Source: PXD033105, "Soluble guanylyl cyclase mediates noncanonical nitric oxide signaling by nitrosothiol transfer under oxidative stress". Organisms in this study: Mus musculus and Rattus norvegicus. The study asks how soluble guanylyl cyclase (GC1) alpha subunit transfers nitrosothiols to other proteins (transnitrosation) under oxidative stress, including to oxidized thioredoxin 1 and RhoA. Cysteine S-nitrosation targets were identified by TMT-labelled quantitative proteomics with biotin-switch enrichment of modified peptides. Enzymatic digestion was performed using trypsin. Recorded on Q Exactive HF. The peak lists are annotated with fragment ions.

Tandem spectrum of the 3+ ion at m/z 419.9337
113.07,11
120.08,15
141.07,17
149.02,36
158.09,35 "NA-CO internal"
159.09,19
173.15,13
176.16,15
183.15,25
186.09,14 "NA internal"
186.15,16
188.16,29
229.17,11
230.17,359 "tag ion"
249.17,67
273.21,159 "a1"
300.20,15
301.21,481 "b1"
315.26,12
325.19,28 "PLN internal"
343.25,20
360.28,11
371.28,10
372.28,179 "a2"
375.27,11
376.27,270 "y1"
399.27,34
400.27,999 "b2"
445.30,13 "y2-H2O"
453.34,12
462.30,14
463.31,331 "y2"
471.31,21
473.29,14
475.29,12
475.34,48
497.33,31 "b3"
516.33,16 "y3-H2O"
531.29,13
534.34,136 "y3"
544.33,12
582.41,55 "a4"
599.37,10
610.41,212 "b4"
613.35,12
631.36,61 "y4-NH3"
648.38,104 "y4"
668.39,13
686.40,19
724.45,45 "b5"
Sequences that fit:
1. (tmt)-AVPLNASK(tmt) (near certain)
Chemical formula: C51[13C]8H102N12[15N]2O15
Error: -5.2 ppm
Explained intensity: 86%
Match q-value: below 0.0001
Precursor neutral mass: 1256.779 Da
Stretches of unproven order: none